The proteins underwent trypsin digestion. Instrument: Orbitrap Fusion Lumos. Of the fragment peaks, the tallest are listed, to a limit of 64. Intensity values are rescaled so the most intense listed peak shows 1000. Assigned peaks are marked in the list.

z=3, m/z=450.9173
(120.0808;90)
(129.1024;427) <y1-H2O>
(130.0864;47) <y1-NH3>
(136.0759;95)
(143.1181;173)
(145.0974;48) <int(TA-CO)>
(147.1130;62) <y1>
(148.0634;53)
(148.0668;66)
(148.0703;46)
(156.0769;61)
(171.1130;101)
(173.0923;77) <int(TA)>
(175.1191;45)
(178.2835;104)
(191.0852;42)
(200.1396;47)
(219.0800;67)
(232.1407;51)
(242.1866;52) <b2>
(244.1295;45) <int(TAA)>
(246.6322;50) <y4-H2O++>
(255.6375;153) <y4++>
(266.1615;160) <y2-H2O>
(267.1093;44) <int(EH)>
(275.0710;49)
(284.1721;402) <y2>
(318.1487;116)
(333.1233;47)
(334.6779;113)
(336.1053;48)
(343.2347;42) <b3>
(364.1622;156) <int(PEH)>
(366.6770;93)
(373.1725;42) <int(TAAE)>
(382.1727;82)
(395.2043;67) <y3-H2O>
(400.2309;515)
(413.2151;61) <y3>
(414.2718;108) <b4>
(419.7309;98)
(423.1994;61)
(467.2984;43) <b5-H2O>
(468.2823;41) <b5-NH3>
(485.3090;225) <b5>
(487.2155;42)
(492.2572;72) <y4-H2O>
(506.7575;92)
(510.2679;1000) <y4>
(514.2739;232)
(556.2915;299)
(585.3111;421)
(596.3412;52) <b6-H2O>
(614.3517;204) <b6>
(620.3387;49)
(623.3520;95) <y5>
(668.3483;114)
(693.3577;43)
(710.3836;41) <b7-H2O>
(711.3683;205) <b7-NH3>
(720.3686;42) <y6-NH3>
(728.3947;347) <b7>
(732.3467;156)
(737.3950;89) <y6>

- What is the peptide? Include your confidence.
  KLTAAENLPEHK, confident

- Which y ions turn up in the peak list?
  y1, y2, y3, y4, y5 and y6.

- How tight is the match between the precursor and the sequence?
  The calculated m/z comes out at 450.9174, for an error of -0.2 ppm.

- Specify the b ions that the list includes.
  b2, b3, b4, b5, b6 and b7.

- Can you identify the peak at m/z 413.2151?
  The identity of the m/z 413.2151 peak is y3: the last 3 residues (EHK), charge 1+.